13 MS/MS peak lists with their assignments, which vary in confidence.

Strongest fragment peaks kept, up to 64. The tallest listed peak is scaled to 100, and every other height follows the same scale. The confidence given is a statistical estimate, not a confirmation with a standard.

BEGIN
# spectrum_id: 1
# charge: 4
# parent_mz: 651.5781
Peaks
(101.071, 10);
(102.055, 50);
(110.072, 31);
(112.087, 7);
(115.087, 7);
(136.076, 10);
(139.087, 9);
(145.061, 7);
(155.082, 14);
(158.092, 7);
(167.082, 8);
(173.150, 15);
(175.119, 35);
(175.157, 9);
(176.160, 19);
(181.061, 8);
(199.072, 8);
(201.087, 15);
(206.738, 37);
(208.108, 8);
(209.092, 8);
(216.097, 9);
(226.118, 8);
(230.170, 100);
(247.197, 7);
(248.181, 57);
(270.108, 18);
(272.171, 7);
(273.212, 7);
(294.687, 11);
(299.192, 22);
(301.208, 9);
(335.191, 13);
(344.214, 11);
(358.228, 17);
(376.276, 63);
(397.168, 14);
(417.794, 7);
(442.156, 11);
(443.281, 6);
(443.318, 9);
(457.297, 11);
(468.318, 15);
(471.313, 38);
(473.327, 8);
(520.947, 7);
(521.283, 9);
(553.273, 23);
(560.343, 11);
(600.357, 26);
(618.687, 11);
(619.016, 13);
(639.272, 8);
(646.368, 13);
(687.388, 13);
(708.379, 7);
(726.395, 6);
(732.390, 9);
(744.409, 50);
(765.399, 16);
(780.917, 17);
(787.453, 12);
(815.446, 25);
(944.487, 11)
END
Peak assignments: none made
Call: unidentified
Observed mass: 2602.283 Da

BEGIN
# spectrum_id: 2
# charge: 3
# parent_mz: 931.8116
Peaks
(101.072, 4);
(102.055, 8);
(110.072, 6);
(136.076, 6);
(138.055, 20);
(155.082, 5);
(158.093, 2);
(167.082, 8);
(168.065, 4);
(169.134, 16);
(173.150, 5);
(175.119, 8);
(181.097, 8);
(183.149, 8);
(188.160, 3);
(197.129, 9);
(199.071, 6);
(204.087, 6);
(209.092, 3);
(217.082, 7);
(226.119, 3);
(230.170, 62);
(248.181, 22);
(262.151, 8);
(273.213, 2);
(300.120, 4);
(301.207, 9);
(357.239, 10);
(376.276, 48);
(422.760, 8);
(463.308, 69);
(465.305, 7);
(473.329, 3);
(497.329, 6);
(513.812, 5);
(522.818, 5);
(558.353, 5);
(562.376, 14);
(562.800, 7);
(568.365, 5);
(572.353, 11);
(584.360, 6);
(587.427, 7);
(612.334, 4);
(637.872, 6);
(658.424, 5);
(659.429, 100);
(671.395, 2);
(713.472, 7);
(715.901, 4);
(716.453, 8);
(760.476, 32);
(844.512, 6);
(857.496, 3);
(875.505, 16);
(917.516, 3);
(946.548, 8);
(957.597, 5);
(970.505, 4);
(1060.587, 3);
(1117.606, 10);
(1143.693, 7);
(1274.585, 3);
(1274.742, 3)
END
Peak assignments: none made
Call: no peptide assigned
Observed mass: 2792.413 Da

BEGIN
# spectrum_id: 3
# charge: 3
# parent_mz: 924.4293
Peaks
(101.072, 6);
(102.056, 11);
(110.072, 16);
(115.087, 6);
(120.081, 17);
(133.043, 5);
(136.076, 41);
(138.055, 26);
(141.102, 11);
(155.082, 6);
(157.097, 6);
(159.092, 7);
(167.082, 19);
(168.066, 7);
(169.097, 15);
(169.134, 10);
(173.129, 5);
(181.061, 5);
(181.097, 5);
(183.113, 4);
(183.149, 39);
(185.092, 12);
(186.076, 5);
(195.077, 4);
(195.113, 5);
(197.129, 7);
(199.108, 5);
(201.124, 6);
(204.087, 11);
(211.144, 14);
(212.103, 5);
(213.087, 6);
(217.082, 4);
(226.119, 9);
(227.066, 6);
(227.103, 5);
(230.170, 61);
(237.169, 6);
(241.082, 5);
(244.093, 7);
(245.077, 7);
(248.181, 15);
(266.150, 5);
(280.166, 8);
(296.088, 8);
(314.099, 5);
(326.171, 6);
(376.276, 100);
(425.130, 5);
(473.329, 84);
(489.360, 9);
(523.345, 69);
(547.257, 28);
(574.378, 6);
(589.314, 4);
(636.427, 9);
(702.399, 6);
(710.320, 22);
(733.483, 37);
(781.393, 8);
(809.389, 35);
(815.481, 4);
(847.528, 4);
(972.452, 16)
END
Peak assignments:
y1 +K(+229.16)	376.276
y2 +F	523.345
y3 +I	636.427
y4 +P	733.483
y5 +N	847.528
b3 +(+229.16)-DSD	547.257
b4 +Y	710.320
b5 +V	809.389
b6 +Y	972.452
a5	781.393
imm. E	102.056
imm. F	120.081
imm. Y	136.076
tag ion	230.170
Call: (+229.16)-DSDYVYPS(+79.97)LESDEDNPIFK(+229.16)
How sure: 65%
Alternative assignments: (+229.16)-DSDYVYPSLES(+79.97)DEDNPIFK(+229.16) - 30%
These differ only in where the modification sits.
Observed mass: 2770.266 Da

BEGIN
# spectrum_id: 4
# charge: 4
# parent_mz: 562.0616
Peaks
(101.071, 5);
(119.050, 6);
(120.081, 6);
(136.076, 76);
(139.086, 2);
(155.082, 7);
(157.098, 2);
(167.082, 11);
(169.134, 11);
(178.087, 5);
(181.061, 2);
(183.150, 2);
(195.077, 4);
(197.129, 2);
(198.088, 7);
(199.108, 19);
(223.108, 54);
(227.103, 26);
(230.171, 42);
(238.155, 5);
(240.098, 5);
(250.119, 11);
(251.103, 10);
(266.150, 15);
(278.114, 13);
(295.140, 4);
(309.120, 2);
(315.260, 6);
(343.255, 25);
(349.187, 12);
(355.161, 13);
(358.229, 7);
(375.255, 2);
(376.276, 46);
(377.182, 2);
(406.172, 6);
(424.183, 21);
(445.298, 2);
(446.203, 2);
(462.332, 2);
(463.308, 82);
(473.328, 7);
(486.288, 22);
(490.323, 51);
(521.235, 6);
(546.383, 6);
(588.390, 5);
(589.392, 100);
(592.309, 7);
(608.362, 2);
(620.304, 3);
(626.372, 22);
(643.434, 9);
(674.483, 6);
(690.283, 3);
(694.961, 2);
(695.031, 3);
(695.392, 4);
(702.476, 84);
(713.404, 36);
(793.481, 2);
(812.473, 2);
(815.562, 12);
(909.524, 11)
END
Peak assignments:
y1 +K(+229.16)	376.276
y2 +S	463.308
y3 +Y	626.372
y4 +S	713.404
y5 +V	812.473
y6 +P	909.524
b1 +(+229.16)-L	343.255
b2 +F	490.323
b3 +V	589.392
b4 +L	702.476
b5 +L	815.562
y2-H2O	445.298
y3-H2O	608.362
y4-H2O	695.392
a1	315.260
a2	462.332
a4	674.483
internal-PV-CO	169.134
internal-PV	197.129
internal-PE-CO	199.108
internal-SY-CO	223.108
internal-PE	227.103
internal-SY	251.103
internal-PEQ	355.161
imm. Q	101.071
imm. F	120.081
imm. Y	136.076
tag ion	230.171
Call: (+229.16)-LFVLLPEQS(+79.97)PVSYSK(+229.16)
How sure: 99%
Theoretical neutral mass: 2244.2213 Da
Explained intensity: 77%
Observed mass: 2244.217 Da

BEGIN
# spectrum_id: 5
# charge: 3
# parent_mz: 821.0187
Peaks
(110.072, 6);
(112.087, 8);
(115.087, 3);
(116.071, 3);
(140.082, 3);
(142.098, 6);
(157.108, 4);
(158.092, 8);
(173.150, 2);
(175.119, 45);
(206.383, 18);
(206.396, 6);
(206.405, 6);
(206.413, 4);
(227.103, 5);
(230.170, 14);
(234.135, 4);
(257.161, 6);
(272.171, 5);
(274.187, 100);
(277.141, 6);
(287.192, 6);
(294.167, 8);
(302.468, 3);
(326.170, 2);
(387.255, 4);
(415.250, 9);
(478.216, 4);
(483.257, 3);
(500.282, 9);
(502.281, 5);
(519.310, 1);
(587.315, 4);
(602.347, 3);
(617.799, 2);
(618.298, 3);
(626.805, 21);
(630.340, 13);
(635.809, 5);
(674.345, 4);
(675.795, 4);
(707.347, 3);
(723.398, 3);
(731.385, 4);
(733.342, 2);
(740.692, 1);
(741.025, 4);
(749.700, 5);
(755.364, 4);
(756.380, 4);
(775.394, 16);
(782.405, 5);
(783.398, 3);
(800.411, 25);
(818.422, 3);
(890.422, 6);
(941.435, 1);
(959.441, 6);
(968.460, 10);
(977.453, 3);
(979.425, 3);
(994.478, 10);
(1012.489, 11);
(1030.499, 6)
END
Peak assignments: none made
Call: not identified
Observed mass: 2460.034 Da

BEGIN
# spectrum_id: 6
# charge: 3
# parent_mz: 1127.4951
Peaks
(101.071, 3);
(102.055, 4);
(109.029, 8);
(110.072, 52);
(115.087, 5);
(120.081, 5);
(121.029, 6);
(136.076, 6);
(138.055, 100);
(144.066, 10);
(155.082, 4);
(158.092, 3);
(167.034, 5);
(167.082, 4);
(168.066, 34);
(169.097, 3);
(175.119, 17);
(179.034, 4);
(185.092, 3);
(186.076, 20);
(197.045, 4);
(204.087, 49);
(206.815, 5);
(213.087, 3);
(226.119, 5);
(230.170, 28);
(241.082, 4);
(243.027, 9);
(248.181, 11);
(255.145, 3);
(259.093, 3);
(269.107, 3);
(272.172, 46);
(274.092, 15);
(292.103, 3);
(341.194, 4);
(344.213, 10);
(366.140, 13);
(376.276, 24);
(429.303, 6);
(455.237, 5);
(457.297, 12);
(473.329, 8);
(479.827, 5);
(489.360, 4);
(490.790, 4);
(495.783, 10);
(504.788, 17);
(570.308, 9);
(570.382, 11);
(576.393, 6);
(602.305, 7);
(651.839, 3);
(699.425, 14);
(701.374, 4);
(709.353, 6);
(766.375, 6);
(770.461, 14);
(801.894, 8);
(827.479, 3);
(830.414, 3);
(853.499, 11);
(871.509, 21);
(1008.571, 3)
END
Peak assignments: none made
Call: none found
Observed mass: 3379.463 Da

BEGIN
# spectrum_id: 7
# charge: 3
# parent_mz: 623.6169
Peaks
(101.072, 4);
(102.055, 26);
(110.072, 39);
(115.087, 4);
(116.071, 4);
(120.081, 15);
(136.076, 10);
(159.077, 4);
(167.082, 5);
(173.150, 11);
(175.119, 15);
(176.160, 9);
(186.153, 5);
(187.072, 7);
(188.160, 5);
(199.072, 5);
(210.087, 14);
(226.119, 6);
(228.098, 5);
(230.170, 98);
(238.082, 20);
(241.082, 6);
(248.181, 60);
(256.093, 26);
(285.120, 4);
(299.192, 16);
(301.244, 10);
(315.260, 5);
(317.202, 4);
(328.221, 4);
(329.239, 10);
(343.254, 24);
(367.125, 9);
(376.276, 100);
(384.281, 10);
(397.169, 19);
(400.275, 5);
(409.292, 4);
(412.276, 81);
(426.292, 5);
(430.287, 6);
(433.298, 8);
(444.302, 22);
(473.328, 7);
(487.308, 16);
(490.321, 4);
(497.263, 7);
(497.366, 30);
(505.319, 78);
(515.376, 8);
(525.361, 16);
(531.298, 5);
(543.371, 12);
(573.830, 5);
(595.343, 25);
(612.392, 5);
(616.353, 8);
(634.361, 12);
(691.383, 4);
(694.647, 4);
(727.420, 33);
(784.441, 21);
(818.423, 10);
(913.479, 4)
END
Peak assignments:
y1 +K(+229.16)	376.276
y2 +E	505.319
y3 +E	634.361
y4 +G	691.383
b1 +(+229.16)-L	343.254
b2 +T	444.302
b3 +V	543.371
y2-H2O	487.308
y3-H2O	616.353
b2-H2O	426.292
b3-H2O	525.361
b4-H3PO4	612.392
b5-H3PO4	727.420
b6-H3PO4	784.441
b7-H3PO4	913.479
a1	315.260
a3	515.376
imm. E	102.055
tag ion	230.170
Call: (+229.16)-LTVS(+79.97)DGES(+79.97)GEEK(+229.16)
How sure: 98%
Theoretical neutral mass: 1867.8259 Da
Explained intensity: 47%
Observed mass: 1867.829 Da

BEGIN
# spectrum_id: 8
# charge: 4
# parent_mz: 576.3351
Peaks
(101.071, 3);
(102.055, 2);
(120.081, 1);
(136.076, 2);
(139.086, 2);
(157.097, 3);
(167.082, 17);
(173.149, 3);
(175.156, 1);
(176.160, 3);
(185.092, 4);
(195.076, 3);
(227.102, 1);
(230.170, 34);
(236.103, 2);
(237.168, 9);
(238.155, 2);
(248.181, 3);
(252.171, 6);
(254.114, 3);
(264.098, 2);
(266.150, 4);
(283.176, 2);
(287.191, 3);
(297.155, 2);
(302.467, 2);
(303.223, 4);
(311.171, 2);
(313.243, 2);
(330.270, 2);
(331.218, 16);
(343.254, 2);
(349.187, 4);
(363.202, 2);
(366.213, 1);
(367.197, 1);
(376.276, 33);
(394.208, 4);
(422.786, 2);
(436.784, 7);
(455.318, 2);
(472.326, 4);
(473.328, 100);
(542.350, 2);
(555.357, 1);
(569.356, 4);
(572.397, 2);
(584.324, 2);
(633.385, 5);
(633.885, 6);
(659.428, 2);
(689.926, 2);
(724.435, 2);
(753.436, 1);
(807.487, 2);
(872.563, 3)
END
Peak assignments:
y1 +K(+229.16)	376.276
y2 +P	473.328
y2++	237.168
y3 +V	572.397
y4 +S	659.428
b1 +(+229.16)-T	331.218
b4 +PSK(+229.16)	872.563
b4++	436.784
b7++ +PPA	569.356
b8++ +Q	633.385
b9++ +L	689.926
y2-H2O	455.318
b10-H3PO4++	724.435
a1	303.223
internal-PS-CO	157.097
internal-PS-H2O	167.082
internal-PS	185.092
internal-PPA	266.150
internal-PAQ	297.155
internal-PPAQ	394.208
internal-PSK(+229.16)	542.350
internal-PSK(+229.16)PPA	807.487
imm. Q	101.071
tag ion	230.170
b8++ 13C	633.885
Call: (+229.16)-TPSK(+229.16)PPAQLS(+79.97)PSVPK(+229.16) isolated at M+1
How sure: 98%
Theoretical neutral mass: 2300.3114 Da
Explained intensity: 79%
Observed mass: 2301.311 Da (M+1 peak)

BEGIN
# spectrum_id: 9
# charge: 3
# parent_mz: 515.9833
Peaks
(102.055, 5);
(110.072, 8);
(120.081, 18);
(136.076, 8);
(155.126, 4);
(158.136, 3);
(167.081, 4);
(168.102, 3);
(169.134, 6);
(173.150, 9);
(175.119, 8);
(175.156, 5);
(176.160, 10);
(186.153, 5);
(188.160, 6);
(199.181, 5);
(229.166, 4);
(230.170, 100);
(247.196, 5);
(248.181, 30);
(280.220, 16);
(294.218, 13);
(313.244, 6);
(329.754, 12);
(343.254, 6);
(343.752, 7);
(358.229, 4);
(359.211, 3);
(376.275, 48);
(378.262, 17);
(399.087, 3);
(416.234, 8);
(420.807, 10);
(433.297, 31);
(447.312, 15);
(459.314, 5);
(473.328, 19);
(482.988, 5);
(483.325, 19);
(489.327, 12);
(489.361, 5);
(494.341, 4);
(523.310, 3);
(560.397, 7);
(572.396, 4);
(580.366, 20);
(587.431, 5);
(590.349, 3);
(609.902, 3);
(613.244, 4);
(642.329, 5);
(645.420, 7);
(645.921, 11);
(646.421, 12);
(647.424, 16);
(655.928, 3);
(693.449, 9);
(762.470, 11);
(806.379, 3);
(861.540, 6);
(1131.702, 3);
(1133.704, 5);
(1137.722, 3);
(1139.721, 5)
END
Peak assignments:
y1 +K(+229.16)	376.275
y2 +G	433.297
y3 +F	580.366
y4 +L	693.449
b1 +(+229.16)-K(+229.16)	587.431
b1++	294.218
b2++ +V	343.752
y5-H3PO4	762.470
y6-H3PO4	861.540
b3-H3PO4++	378.262
parent-H3PO4+++	483.325
imm. F	120.081
tag ion	230.170
Call: (+229.16)-K(+229.16)VS(+79.97)LFGK(+229.16)
How sure: 99%
Theoretical neutral mass: 1544.9300 Da
Explained intensity: 46%
Observed mass: 1544.928 Da

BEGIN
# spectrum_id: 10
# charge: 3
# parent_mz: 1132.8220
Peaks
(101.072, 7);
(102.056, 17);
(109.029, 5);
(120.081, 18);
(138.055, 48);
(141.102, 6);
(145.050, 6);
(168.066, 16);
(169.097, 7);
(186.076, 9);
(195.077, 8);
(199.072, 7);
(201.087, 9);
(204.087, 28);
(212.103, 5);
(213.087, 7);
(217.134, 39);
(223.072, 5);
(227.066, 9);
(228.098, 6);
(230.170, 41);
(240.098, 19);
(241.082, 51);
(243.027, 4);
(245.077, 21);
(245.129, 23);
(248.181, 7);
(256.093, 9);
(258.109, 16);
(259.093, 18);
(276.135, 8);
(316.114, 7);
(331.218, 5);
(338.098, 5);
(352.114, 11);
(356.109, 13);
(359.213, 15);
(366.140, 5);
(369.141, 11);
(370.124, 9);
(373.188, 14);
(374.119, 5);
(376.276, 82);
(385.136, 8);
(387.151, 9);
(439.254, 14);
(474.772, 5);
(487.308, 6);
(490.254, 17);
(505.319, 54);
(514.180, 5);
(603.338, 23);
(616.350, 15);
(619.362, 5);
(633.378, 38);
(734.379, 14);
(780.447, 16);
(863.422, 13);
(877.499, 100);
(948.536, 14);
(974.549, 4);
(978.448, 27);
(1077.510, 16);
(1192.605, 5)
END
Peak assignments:
y1 +K(+229.16)	376.276
y2 +E	505.319
y3 +Q	633.378
y4 +F	780.447
y5 +P	877.499
y5++	439.254
y6 +A	948.536
y6++	474.772
y8 +DE	1192.605
b1 +(+229.16)-E	359.213
b2 +M	490.254
b3 +L	603.338
b4 +M	734.379
b5 +E	863.422
b6 +D	978.448
b7 +V	1077.510
y2-H2O	487.308
y3-NH3	616.350
a1	331.218
internal-AP-CO	141.102
internal-AP	169.097
internal-EA	201.087
internal-ML-CO	217.134
internal-ED-H2O	227.066
internal-EQ-H2O	240.098
internal-EE-H2O	241.082
internal-ED	245.077
internal-ML	245.129
internal-EQ	258.109
internal-EE	259.093
internal-FQ	276.135
internal-DEA	316.114
internal-EED-H2O	356.109
internal-EEQ-H2O	369.141
internal-PFQ	373.188
internal-EED	374.119
internal-EEQ	387.151
imm. Q	101.072
imm. E	102.056
imm. F	120.081
tag ion	230.170
Call: (+229.16)-EMLMEDVGS(+79.97)EEEQEEEDEAPFQEK(+229.16) isolated at M+1
How sure: 99%
Theoretical neutral mass: 3394.4399 Da
Explained intensity: 79%
Observed mass: 3395.444 Da (M+1 peak)

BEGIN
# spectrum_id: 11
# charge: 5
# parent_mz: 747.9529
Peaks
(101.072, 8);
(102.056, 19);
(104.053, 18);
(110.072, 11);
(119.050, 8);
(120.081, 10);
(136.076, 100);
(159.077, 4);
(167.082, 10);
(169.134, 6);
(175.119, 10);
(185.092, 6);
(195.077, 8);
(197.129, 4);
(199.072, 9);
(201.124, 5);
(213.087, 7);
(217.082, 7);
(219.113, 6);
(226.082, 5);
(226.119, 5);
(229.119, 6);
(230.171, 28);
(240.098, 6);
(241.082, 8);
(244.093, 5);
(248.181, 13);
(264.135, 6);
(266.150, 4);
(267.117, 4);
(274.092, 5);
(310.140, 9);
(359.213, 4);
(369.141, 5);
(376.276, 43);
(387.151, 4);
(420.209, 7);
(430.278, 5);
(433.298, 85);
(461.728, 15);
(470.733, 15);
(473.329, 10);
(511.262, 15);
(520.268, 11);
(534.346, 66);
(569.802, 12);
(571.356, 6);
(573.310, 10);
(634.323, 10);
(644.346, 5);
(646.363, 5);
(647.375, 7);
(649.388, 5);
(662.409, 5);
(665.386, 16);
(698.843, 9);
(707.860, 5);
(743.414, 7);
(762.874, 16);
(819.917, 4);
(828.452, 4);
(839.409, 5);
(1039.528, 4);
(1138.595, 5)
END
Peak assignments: none made
Call: unknown
Observed mass: 3734.728 Da

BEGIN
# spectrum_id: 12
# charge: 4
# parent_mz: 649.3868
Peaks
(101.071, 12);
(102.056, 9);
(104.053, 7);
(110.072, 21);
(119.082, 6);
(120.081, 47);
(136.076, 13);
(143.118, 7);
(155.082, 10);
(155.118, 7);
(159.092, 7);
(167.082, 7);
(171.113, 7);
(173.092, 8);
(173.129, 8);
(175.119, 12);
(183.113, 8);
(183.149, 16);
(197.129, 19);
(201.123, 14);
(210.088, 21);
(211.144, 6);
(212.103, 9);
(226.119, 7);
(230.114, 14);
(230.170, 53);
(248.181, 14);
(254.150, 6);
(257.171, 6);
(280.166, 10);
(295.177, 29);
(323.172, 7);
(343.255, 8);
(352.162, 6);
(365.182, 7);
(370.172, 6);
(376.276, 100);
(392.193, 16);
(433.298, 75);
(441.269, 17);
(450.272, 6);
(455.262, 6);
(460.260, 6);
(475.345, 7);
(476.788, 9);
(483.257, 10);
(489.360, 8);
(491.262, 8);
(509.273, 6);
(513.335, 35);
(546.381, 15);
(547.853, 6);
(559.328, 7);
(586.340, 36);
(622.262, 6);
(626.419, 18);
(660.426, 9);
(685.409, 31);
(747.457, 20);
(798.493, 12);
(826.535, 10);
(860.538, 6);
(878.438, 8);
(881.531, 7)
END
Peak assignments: none made
Call: not identified
Observed mass: 2593.518 Da

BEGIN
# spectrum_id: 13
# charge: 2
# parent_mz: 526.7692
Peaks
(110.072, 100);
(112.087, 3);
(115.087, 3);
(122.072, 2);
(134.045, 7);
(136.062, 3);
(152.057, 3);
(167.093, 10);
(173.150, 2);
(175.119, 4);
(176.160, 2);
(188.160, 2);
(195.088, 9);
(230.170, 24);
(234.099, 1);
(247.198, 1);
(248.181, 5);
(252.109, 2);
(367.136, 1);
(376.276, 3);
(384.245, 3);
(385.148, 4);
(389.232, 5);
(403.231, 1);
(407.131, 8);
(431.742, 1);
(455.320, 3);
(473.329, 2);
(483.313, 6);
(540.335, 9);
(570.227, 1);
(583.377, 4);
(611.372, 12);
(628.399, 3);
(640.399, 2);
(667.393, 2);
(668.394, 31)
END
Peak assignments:
y1 +D	134.045
y4 +HGG	385.148
y7 +GAG	570.227
b2 +(+229.16)-PG	384.245
b3 +V	483.313
b4 +G	540.335
b5 +A	611.372
b6 +G	668.394
b7++ +H	403.231
b8++ +G	431.742
y4-H2O	367.136
a3	455.320
a5	583.377
a6	640.399
internal-GH-CO	167.093
internal-GH	195.088
internal-GHG	252.109
imm. H	110.072
tag ion	230.170
Call: (+229.16)-PGVGAGHGGD
How sure: 99%
Theoretical neutral mass: 1051.5250 Da
Explained intensity: 82%
Observed mass: 1051.524 Da

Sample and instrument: Taxonomy: Homo sapiens. Run on Q Exactive.